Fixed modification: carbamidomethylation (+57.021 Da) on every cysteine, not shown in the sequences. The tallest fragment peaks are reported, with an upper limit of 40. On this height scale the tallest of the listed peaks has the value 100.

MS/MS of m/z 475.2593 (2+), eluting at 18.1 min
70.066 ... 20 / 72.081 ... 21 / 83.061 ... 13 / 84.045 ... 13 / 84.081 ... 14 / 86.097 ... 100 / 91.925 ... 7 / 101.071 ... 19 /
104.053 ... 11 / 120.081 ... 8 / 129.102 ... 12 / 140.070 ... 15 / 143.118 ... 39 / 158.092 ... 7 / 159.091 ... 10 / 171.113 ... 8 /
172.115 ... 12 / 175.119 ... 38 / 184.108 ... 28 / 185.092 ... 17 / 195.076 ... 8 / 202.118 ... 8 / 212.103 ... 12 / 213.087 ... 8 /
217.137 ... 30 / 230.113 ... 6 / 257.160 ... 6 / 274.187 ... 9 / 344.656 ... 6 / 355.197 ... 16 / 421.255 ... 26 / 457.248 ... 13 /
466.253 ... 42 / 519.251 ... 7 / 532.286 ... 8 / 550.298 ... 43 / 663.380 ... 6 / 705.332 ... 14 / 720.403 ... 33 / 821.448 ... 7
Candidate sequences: {"QTGIEFVR": "secure"}
Chemical formula: C42H68N12O13 | Calculated monoisotopic mass: 948.5029 Da | Precursor error: +1.2 ppm | Intensity explained: 65% | Species: Acetivibrio thermocellus
Assigned peaks:
- 72.081: imm(V)
- 84.045: imm(E-H2O)
- 86.097: imm(L/I)
- 101.071: a1
- 120.081: imm(F)
- 143.118: int. GI-CO
- 158.092: y1-NH3
- 171.113: int. GI
- 175.119: y1
- 202.118: a2
- 212.103: b2-H2O
- 213.087: b2-NH3
- 230.113: b2
- 257.160: y2-NH3
- 274.187: y2
- 421.255: y3
- 466.253: precursor-H2O^2
- 532.286: y4-H2O
- 550.298: y4
- 663.380: y5
- 720.403: y6
- 821.448: y7

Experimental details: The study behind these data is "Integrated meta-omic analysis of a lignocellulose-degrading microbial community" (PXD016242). The sample: organism: SEM1b microbial consortium (Ruminiclostridium thermocellum, Coprothermobacter proteolyticus, Methanothermobacter thermautotrophicus and others); material: cells from culture; medium: spruce cellulose medium; time: 13 h. The proteins had been digested by trypsin. Fragment spectra were generated by HCD and measured on Q Exactive.